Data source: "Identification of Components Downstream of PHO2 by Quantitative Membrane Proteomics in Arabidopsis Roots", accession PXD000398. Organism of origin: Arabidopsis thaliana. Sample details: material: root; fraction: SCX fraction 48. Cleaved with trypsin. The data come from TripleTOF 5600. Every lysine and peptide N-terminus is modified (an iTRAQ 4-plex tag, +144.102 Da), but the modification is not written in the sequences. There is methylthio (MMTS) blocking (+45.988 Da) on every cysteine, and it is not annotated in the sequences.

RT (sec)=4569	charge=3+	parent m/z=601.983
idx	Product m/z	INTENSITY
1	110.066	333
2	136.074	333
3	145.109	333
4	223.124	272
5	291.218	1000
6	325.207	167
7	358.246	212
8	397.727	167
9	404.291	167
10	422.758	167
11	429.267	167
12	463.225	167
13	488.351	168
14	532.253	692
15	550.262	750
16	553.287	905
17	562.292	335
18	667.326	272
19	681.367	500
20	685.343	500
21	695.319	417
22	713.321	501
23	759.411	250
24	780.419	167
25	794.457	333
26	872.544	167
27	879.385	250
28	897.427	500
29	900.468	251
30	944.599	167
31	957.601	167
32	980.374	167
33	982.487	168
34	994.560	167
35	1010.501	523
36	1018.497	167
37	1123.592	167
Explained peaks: [(291.218, "y1 +K"), (404.291, "y2 +L"), (553.287, "y3 +C"), (681.367, "y4 +Q"), (794.457, "y5 +L"), (397.727, "y5^2"), (994.560, "y7 +SL"), (463.225, "b4"), (550.262, "b5 +S"), (713.321, "b6 +Y"), (897.427, "b8 +PS"), (1010.501, "b9 +L"), (1123.592, "b10 +L"), (532.253, "b5-H2O"), (695.319, "b6-H2O"), (879.385, "b8-H2O"), (136.074, "Imm-Y"), (145.109, "tag ion")]
First choice: SSGSSYPSLLQCLK
Match confidence: confident
Formula: C72[13C]6H130N18[15N]2O24S2
Calculated mass: 1802.9150 Da
Explained intensity: 65%
Source protein: Trypsin (P00761)
Residues: 134-147
Precursor neutral mass: 1802.927 Da
Order taken from the database: S1-S4